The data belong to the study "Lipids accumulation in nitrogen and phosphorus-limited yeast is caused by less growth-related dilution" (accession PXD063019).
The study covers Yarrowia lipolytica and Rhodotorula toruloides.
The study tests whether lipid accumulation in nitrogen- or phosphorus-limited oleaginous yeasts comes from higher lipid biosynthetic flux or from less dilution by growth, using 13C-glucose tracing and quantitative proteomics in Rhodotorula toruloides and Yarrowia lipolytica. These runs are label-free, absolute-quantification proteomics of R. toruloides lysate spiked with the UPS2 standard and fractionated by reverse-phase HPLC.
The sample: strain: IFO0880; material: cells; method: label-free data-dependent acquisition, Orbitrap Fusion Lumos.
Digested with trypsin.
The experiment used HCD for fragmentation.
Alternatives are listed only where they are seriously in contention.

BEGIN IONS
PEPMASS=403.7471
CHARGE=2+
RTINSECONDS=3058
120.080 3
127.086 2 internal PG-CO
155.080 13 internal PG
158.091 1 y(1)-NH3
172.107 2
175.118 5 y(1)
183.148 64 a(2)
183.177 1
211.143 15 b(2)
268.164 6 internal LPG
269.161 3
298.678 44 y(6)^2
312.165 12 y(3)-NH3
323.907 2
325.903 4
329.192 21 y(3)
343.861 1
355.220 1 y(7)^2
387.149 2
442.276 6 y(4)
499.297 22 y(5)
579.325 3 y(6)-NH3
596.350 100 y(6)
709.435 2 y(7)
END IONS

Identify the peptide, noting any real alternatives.
PLPGLPGR (prob. 99%)

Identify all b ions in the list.
b2.

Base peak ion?
Peak m/z 596.350 -> y(6): the last 6 residues (PGLPGR), charge 1+.